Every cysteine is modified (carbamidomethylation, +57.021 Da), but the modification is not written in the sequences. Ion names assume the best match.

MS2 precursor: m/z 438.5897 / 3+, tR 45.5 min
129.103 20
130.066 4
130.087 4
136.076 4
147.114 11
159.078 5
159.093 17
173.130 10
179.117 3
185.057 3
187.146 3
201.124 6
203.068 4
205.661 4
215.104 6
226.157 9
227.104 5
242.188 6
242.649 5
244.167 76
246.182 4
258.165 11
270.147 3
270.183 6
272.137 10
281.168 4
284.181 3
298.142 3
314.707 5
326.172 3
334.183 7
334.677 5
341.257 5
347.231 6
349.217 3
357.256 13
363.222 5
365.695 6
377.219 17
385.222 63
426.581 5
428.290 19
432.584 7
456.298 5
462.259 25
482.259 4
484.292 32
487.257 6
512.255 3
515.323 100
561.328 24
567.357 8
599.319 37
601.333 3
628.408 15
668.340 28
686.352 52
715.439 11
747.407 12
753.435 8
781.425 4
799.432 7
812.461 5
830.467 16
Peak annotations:
129.10 y(1)-H2O
130.09 y(1)-NH3
147.11 y(1)
159.08 SA internal
173.13 SL-CO internal
185.06 DS-H2O internal
201.12 SL internal
203.07 DS internal
215.10 VD internal
226.16 y(2)-H2O
242.65 b(4)^2+
244.17 y(2)
258.17 y(5)^2+
272.14 b(2)
314.71 y(6)^2+
334.68 b(6)-H2O^2+
349.22 y(7)-H2O^2+
357.26 y(3)
385.22 b(3)
428.29 y(4)
432.58 p-H2O^3+
456.30 a(4)
484.29 b(4)
515.32 y(5)
599.32 b(5)
628.41 y(6)
668.34 b(6)-H2O
686.35 b(6)
715.44 y(7)
781.43 b(7)-H2O
799.43 b(7)
812.46 y(8)-H2O
830.47 y(8)
Best hit: RDIVDSLSALPK
Confidence: 0.99
Calculated monoisotopic mass: 1312.7351 Da
Precursor error: +9.3 ppm
Share of listed intensity explained: 74%
Backbone bonds with an ion: 10 of 11
Taxon: Homo sapiens

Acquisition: Species: Homo sapiens. Digestion protease: trypsin. The technique used to fragment the peptides was HCD.